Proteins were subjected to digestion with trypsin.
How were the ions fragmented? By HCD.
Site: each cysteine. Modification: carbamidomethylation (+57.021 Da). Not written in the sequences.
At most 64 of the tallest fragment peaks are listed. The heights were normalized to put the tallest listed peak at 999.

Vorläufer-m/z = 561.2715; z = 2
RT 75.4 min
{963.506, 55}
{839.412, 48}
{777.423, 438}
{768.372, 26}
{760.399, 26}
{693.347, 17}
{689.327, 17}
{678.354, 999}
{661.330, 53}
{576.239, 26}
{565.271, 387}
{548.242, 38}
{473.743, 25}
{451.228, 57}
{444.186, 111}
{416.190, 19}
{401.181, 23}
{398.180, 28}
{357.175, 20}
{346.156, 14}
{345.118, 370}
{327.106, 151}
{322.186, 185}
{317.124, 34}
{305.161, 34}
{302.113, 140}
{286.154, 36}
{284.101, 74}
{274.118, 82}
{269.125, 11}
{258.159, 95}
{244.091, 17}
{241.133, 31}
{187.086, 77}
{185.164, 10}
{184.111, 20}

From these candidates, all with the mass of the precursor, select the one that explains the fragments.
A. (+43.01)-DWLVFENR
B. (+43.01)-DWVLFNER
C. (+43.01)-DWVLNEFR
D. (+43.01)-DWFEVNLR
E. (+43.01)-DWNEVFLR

Candidate C.

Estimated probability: 99%
Explained peaks: 322.19 (y2); 451.23 (y3); 565.27 (y4); 678.35 (y5); 777.42 (y6); 963.51 (y7); 345.12 (b2); 444.19 (b3); 305.16 (y2-NH3); 548.24 (y4-NH3); 661.33 (y5-NH3); 760.40 (y6-NH3); 473.74 (y7-NH3(2+)); 327.11 (b2-H2O); 317.12 (a2); 416.19 (a3); 244.09 (int(NE)); 258.16 (int(WV-CO)); 286.15 (int(WV)); 357.18 (int(LNE))